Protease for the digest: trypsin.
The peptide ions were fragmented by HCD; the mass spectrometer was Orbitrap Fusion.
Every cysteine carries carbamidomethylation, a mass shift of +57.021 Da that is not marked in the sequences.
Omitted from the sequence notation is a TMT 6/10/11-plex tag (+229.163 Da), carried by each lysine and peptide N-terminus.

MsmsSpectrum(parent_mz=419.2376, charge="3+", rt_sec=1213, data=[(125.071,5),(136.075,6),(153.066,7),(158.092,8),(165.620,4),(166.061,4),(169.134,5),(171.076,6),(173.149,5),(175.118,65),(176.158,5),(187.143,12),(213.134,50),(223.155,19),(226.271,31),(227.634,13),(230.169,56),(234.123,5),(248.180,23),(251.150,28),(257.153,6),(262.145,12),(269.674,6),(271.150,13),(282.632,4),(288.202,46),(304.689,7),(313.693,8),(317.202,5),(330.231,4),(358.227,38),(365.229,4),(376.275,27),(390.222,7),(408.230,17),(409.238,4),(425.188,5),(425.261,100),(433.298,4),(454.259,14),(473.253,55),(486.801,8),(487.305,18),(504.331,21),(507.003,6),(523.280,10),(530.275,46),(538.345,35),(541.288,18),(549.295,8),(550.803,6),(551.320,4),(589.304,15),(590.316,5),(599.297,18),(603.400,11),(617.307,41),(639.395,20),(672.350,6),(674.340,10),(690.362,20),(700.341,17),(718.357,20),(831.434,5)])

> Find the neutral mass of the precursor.
Take the m/z, subtract 1.00728, multiply what remains by 3, and you get 1254.691 Da.

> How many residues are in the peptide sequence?
Its length is 9 residues.

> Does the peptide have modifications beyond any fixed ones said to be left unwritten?
No, there is none to report.

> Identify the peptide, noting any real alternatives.
QDGSTIHIR
Chance of being right: 99%

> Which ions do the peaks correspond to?
y3 = 425.261, y1 = 175.118, tag ion = 230.169, b2 = 473.253, y3++ = 213.134, b3 = 530.275, y2 = 288.202, b4 = 617.307, b1 = 358.227, y4 = 538.345, internal IH = 251.150, b5 = 718.357, a5 = 690.362, y5 = 639.395, internal IH-CO = 223.155, b8++ = 541.288, b4-H2O = 599.297, b5-H2O = 700.341, y3-NH3 = 408.230, y1-NH3 = 158.092, y4++ = 269.674, b6 = 831.434, a1 = 330.231

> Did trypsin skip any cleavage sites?
Missed cleavages: none.

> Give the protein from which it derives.
Large ribosomal subunit protein mL55 (MRPL55, Q7Z7F7), residues 59 to 67.

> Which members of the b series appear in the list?
b1, b2, b3, b4, b5, b6 and b8.